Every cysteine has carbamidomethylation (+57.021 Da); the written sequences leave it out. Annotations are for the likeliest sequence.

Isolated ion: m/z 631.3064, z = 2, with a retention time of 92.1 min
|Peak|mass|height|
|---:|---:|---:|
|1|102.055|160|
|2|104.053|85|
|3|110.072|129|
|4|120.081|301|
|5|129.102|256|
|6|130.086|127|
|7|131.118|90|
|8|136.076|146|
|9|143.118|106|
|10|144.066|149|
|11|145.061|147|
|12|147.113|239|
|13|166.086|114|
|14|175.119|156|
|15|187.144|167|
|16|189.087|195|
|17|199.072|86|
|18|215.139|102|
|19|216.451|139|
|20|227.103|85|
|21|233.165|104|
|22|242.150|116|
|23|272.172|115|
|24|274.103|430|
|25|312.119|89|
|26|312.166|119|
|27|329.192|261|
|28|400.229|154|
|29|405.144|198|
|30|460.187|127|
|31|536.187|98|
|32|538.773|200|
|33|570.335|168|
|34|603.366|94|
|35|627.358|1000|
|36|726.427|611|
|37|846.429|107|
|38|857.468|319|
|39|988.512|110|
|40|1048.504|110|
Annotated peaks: {"y1 +R": 175.119, "y3 +PG": 329.192, "y4 +A": 400.229, "y6 +GL": 570.335, "y7 +G": 627.358, "y8 +V": 726.427, "y9 +M": 857.468, "y10 +M": 988.512, "b2 +SG": 145.061, "b3 +E": 274.103, "b4 +M": 405.144, "b5 +M": 536.187, "y3-17": 312.166, "internal GLA": 242.150, "Imm-E": 102.055, "Imm-M": 104.053}
Interpretation: SGEMMVGGLAPGR (0.99)
PTMs: none | Formula: C51H88N16O17S2 | Share of listed intensity explained: 55% | Bonds covered: 9 of 12 | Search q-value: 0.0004 | Neutral mass: 1260.598 Da | Termini: one end was not made by the enzyme

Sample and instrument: The sample was sourced from Homo sapiens. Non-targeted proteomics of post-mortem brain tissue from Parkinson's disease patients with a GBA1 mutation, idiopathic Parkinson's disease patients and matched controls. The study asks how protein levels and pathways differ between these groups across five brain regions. Conditions of this sample: material: brain tissue; clinical group: control. Protein cleavage by trypsin. MS instrument: Q Exactive HF | fragmentation: HCD.